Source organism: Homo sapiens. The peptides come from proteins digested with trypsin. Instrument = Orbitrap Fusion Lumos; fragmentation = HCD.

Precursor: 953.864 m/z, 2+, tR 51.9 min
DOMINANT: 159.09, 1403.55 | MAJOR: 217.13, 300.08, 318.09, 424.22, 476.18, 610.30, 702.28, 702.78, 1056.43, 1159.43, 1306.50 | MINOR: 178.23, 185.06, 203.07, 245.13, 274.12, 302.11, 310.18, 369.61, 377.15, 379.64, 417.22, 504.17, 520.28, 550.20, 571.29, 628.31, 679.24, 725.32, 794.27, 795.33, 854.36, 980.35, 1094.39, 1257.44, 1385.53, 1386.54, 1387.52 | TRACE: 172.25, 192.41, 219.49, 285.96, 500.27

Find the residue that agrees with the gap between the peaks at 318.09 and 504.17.
Observed 186.08, residue mass 186.08, matched to tryptophan (W).

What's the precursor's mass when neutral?
Multiplying (m/z − 1.00728) by 2 gives a neutral mass of 1905.713 Da.

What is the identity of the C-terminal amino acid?
K, that is, lysine.

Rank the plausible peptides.
DSDWPFCSDEDWNYK
Confidence in the match: 99%

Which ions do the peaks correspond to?
310.18 [y(2)]; 424.22 [y(3)]; 610.30 [y(4)]; 725.32 [y(5)]; 854.36 [y(6)]; 1056.43 [y(8)]; 1159.43 [y(9)]; 1306.50 [y(10)]; 1403.55 [y(11)]; 702.28 [y(11)^2]; 795.33 [y(12)^2]; 203.07 [b(2)]; 318.09 [b(3)]; 504.17 [b(4)]; 1386.54 [y(11)-NH3]; 185.06 [b(2)-H2O]; 300.08 [b(3)-H2O]; 476.18 [a(4)]; 217.13 [int(PF-CO)]; 245.13 [int(PF)]; 274.12 [int(DW-CO)]; 302.11 [int(DW)]; 550.20 [int(PFCSD)]; 679.24 [int(PFCSDE)]; 159.09 [immonium W]; 702.78 [y(11)^2 isotope]

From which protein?
Fibrinogen alpha chain (FGA, P02671), residues 49 to 63.